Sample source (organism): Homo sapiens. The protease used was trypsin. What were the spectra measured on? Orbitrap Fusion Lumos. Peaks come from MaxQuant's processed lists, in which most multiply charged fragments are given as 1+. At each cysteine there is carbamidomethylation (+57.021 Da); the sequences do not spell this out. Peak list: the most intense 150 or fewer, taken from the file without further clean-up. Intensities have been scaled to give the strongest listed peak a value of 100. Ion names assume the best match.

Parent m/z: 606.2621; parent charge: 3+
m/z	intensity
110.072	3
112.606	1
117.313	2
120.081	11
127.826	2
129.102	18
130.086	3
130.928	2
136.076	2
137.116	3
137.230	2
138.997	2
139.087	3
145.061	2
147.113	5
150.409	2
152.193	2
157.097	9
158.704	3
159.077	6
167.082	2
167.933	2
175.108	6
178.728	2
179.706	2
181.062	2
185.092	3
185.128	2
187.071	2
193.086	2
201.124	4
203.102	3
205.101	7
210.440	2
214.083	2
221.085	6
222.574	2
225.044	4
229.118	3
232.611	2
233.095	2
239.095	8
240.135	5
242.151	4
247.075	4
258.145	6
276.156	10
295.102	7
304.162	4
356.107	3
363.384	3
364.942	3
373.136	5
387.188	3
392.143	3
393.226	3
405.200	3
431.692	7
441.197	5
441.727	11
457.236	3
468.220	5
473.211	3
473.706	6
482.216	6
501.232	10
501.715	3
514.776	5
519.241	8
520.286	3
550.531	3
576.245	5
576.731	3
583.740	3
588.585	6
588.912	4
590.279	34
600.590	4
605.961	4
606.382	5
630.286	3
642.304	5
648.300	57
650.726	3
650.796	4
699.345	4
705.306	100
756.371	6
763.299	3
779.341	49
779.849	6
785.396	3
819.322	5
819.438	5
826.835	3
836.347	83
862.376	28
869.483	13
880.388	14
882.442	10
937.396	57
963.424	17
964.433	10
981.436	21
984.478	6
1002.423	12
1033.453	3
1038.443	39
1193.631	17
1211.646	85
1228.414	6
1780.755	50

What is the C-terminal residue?
K (lysine).

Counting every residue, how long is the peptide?
Residues: 15.

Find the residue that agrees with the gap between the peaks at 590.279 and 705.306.
Subtraction gives 115.027, which matches the residue mass of aspartate (D) (115.027).

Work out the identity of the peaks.
b2-H2O++	120.081
y1-H2O	129.102
y1-NH3	130.086
y1	147.113
int(DA-CO)	159.077
b3-NH3++	185.092
int(DA)	187.071
y3++	203.102
int(MT-CO)	205.101
int(MT)	233.095
b2-NH3	240.135
int(MD)	247.075
y2-H2O	258.145
y2	276.156
int(QED)	373.136
y3-H2O	387.188
int(EDF)	392.143
y3	405.200
b7-H2O++	431.692
b8-H2O++	482.216
b4	501.232
y4	519.241
y10-H2O++	576.245
y10-NH3++	576.731
y5	590.279
precursor-NH3+++	600.590
b5-H2O	630.286
b5	648.300
y6	705.306
b6	779.341
y7-NH3	819.322
b14-H2O++	826.835
y7	836.347
b7-H2O	862.376
b7	880.388
y8	937.396
b8-H2O	963.424
b8-H2O M+1	964.433
b8	981.436
y9	1038.443

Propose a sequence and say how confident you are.
KQEDFMTTMDANEEK (almost certain)

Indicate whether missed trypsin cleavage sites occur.
It contains 1, located after K1.

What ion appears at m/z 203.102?
The signal at m/z 203.102 corresponds to y3++, namely the last 3 residues (EEK), charge 2+.

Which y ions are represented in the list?
y1, y2, y3, y4, y5, y6, y7, y8 and y9.

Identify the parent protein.
Spectrin beta chain, non-erythrocytic 1 (SPTBN1, Q01082), residues 1210 to 1224.